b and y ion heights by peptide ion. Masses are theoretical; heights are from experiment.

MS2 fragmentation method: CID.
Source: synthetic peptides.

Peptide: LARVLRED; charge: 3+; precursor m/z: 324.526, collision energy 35
{429.743, 1000} (y_7^2)
{419.767, 30} (b_7^2)
{419.188, 30} (y_3)
{394.225, 140} (y_6^2)
{355.245, 10} (b_6^2)
{263.087, 50} (y_2)
{185.128, 10} (b_2)

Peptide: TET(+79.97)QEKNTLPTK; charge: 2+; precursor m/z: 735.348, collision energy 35
{1323.583, 30} (b_11)
{1239.598, 10} (y_10)
{1222.535, 10} (b_10)
{1125.482, 460} (b_9)
{1058.584, 160} (y_9)
{1012.398, 50} (b_8)
{930.525, 150} (y_8)
{911.351, 40} (b_7)
{801.483, 170} (y_7)
{797.308, 140} (b_6)
{684.824, 20} (y_11^2)
{673.388, 210} (y_6)
{669.213, 310} (b_5)
{662.295, 30} (b_11^2)
{620.303, 180} (y_10^2)
{611.771, 180} (b_10^2)
{563.245, 70} (b_9^2)
{559.345, 90} (y_5)
{540.170, 60} (b_4)
{529.796, 100} (y_9^2)
{458.297, 100} (y_4)
{412.112, 50} (b_3)
{345.213, 1000} (y_3)
{248.160, 40} (y_2)
{231.098, 40} (b_2)

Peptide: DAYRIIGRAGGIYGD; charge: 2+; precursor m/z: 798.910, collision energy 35
{1091.584, 70} (y_11)
{978.500, 50} (y_10)
{865.416, 60} (y_9)
{789.425, 50} (b_7)
{741.397, 1000} (y_14^2)
{732.404, 150} (b_6)
{705.878, 20} (y_13^2)
{703.881, 30} (b_13^2)
{624.346, 20} (y_12^2)
{622.349, 20} (b_12^2)
{619.320, 10} (b_5)
{565.807, 20} (b_11^2)
{506.236, 30} (b_4)
{473.267, 20} (b_8^2)
{354.130, 20} (y_3)